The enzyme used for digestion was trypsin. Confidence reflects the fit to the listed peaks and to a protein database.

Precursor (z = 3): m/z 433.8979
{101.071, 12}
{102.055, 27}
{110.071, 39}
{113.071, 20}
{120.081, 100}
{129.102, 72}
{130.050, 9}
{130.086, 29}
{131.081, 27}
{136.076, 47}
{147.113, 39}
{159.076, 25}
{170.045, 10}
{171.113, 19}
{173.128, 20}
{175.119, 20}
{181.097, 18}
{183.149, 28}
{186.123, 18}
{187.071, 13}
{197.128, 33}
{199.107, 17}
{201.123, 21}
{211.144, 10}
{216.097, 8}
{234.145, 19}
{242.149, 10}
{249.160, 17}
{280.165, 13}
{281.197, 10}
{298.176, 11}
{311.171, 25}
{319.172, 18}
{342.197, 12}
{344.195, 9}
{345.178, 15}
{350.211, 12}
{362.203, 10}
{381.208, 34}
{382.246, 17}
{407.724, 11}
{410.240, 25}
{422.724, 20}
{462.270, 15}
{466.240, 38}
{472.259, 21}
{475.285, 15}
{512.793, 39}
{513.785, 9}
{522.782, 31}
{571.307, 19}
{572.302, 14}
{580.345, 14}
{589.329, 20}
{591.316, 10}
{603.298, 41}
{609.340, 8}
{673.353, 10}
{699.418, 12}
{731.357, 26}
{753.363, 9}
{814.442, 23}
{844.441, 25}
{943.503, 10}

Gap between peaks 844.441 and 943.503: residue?
Delta = 99.062; match: valine (V) (residue mass 99.068).

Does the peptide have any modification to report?
No, none to report.

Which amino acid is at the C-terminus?
Arginine (R)

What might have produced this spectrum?
GTPTVLQHFSGR (very high, 99%)

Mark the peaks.
- y1, 175.119
- y3, 319.172
- y4, 466.240
- y5, 603.298
- y6, 731.357
- y7, 844.441
- y7(2+), 422.724
- y8, 943.503
- y8(2+), 472.259
- y9(2+), 522.782
- y10(2+), 571.307
- y10(3+), 381.208
- b2, 159.076
- a2, 131.081
- int PTV-H2O, 280.165
- int PTV, 298.176
- imm(Q), 101.071
- imm(H), 110.071
- imm(F), 120.081